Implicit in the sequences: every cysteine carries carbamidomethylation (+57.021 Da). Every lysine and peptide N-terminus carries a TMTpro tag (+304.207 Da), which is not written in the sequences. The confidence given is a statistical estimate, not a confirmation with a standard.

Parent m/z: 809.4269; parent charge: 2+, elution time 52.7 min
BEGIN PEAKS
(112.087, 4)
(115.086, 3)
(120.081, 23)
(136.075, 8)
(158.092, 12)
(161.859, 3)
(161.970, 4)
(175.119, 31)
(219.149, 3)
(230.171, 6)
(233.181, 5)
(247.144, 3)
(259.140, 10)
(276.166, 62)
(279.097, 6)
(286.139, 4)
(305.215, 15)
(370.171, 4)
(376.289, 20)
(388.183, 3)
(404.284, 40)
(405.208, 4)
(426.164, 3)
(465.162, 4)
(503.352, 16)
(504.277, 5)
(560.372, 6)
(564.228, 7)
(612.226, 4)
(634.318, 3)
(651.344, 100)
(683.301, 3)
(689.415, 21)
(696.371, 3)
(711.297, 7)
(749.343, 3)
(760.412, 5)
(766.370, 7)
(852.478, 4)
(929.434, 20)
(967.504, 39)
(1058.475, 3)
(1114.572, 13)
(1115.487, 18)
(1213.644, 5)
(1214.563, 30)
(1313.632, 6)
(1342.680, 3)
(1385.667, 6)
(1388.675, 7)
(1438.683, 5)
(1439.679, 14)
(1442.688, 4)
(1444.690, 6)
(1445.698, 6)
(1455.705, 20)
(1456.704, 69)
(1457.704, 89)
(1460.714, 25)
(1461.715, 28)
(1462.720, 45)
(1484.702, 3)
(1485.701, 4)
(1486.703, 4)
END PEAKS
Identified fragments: 175.119 y1 +R; 276.166 y2 +T; 405.208 y3 +E; 504.277 y4 +V; 651.344 y5 +F; 766.370 y6 +D; 929.434 y7 +Y; 1058.475 y8 +E; 1115.487 y9 +G; 1214.563 y10 +V; 404.284 b1 +V; 503.352 b2 +V; 560.372 b3 +G; 689.415 b4 +E; 852.478 b5 +Y; 967.504 b6 +D; 1114.572 b7 +F; 1213.644 b8 +V; 1342.680 b9 +E; 158.092 y1-NH3; 259.140 y2-NH3; 388.183 y3-NH3; 634.318 y5-NH3; 749.343 y6-NH3; 376.289 a1; 219.149 internal FV-CO; 247.144 internal FV; 279.097 internal YD; 286.139 internal VGE; 426.164 internal YDF; 465.162 internal GEYD; 112.087 imm. R-NH3; 120.081 imm. F; 136.075 imm. Y; 305.215 cleaved tag
Top candidate: VVGEYDFVETR (99%)
Modifications: only the fixed ones
Calculated mass: 1616.8371 Da
Backbone bonds with an ion: 10 of 10
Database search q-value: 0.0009
Stretches of unproven order: none

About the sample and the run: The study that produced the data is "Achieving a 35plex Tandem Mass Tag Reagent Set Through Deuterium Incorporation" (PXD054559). Sample: Homo sapiens. Recorded for this sample: material: cells. The digesting enzyme was trypsin. The fragments were produced by HCD.